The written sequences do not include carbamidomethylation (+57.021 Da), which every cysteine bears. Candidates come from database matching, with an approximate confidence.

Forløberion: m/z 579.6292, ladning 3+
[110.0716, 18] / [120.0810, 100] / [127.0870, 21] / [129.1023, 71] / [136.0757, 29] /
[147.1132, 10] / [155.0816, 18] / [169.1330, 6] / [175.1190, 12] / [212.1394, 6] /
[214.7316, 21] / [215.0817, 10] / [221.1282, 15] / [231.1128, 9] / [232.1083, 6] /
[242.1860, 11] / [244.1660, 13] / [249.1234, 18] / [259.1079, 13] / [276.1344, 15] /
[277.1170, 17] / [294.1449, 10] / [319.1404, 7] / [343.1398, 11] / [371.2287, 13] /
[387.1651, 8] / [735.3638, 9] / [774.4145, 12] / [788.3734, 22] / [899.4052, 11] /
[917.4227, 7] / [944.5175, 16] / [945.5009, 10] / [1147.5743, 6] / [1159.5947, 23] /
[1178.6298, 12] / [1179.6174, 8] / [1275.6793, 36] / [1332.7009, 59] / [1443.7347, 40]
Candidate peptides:
1. T[Formyl]FQGPPHGIQVERDK [favoured]
2. [Formyl]-TFQGPPHGIQVERDK [outside chance]
Neutral mass: 1735.866 Da
Marked peaks for the leading candidate: imm. H = 110.0716, imm. F = 120.0810, int(GP-CO) = 127.0870, y1-H2O = 129.1023, y1 = 147.1132, int(GP) = 155.0816, a2 = 249.1234, b2-H2O = 259.1079, int(FQ) = 276.1344, b2 = 277.1170, b3-H2O = 387.1651, y6 = 774.4145, y8 = 944.5175, y10 = 1178.6298, y11 = 1275.6793, y12 = 1332.7009, y13-NH3 = 1443.7347

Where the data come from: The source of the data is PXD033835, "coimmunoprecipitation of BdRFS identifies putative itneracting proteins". The sample derives from Brachypodium distachyon. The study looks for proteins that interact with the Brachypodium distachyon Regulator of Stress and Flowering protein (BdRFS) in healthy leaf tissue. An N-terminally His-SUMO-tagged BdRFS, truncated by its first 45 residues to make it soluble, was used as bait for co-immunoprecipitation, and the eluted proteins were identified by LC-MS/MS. Sample details: material: leaf; health: healthy; extract: co-immunoprecipitation eluate, in-gel trypsin digest. Digestion of the proteins employed trypsin. The instrument used was Q Exactive HF. Peaks come from MaxQuant's processed lists, in which most multiply charged fragments are given as 1+.